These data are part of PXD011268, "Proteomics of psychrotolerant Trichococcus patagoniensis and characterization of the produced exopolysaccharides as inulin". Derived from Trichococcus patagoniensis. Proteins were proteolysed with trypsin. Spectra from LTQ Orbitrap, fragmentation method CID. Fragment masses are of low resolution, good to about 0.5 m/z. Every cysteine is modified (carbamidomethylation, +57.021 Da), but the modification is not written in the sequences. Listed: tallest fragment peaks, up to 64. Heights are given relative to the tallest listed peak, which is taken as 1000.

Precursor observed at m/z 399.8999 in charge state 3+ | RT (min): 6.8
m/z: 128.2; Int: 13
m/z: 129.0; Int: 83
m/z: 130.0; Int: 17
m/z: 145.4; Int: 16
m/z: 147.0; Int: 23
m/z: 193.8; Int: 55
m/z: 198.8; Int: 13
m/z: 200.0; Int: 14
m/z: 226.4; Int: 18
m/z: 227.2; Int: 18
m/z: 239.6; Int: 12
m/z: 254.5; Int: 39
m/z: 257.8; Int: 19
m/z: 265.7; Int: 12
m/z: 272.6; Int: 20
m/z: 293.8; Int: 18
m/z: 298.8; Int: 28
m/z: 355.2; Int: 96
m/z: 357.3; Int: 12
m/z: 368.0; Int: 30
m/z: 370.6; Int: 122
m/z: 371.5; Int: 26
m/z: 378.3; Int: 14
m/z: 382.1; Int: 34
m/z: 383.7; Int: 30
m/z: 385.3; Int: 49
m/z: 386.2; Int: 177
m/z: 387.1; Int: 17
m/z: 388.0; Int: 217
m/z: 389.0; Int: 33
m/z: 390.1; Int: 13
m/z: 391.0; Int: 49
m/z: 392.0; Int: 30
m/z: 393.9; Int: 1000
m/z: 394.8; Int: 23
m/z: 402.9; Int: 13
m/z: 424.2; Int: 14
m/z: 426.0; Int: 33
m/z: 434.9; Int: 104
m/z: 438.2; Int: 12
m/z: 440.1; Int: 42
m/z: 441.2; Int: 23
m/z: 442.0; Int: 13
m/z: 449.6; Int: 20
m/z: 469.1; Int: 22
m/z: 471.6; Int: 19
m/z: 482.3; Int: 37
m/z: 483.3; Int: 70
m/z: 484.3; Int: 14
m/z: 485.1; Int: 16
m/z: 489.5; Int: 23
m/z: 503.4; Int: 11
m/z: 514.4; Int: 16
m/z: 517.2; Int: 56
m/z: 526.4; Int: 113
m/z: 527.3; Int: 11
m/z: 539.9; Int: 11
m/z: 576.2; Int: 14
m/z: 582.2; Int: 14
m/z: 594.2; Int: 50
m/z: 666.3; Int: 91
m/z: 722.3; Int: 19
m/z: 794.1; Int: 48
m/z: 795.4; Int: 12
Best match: ETVKPEKPAAK - confident
Modifications: none | Theoretical neutral mass: 1196.6765 Da | Explained intensity: 54% | Cleavages seen: 4 of 10 | Observed mass: 1196.678 Da
Assigned peaks:
m/z: 128.2; Int: 13 [n/a]
m/z: 129.0; Int: 83 [y1-H2O]
m/z: 130.0; Int: 17 [n/a]
m/z: 145.4; Int: 16 [n/a]
m/z: 147.0; Int: 23 [y1]
m/z: 193.8; Int: 55 [y4++]
m/z: 198.8; Int: 13 [n/a]
m/z: 200.0; Int: 14 [n/a]
m/z: 226.4; Int: 18 [n/a]
m/z: 227.2; Int: 18 [n/a]
m/z: 239.6; Int: 12 [n/a]
m/z: 254.5; Int: 39 [n/a]
m/z: 257.8; Int: 19 [n/a]
m/z: 265.7; Int: 12 [n/a]
m/z: 272.6; Int: 20 [n/a]
m/z: 293.8; Int: 18 [n/a]
m/z: 298.8; Int: 28 [n/a]
m/z: 355.2; Int: 96 [n/a]
m/z: 357.3; Int: 12 [n/a]
m/z: 368.0; Int: 30 [n/a]
m/z: 370.6; Int: 122 [y7++]
m/z: 371.5; Int: 26 [n/a]
m/z: 378.3; Int: 14 [n/a]
m/z: 382.1; Int: 34 [n/a]
m/z: 383.7; Int: 30 [n/a]
m/z: 385.3; Int: 49 [n/a]
m/z: 386.2; Int: 177 [y4]
m/z: 387.1; Int: 17 [y4 M+1]
m/z: 388.0; Int: 217 [n/a]
m/z: 389.0; Int: 33 [n/a]
m/z: 390.1; Int: 13 [n/a]
m/z: 391.0; Int: 49 [n/a]
m/z: 392.0; Int: 30 [n/a]
m/z: 393.9; Int: 1000 [precursor-H2O+++]
m/z: 394.8; Int: 23 [n/a]
m/z: 402.9; Int: 13 [n/a]
m/z: 424.2; Int: 14 [n/a]
m/z: 426.0; Int: 33 [n/a]
m/z: 434.9; Int: 104 [y8++]
m/z: 438.2; Int: 12 [n/a]
m/z: 440.1; Int: 42 [n/a]
m/z: 441.2; Int: 23 [n/a]
m/z: 442.0; Int: 13 [n/a]
m/z: 449.6; Int: 20 [n/a]
m/z: 469.1; Int: 22 [n/a]
m/z: 471.6; Int: 19 [n/a]
m/z: 482.3; Int: 37 [n/a]
m/z: 483.3; Int: 70 [n/a]
m/z: 484.3; Int: 14 [n/a]
m/z: 485.1; Int: 16 [n/a]
m/z: 489.5; Int: 23 [n/a]
m/z: 503.4; Int: 11 [n/a]
m/z: 514.4; Int: 16 [n/a]
m/z: 517.2; Int: 56 [n/a]
m/z: 526.4; Int: 113 [b10++]
m/z: 527.3; Int: 11 [n/a]
m/z: 539.9; Int: 11 [n/a]
m/z: 576.2; Int: 14 [n/a]
m/z: 582.2; Int: 14 [n/a]
m/z: 594.2; Int: 50 [n/a]
m/z: 666.3; Int: 91 [b6-H2O]
m/z: 722.3; Int: 19 [n/a]
m/z: 794.1; Int: 48 [n/a]
m/z: 795.4; Int: 12 [n/a]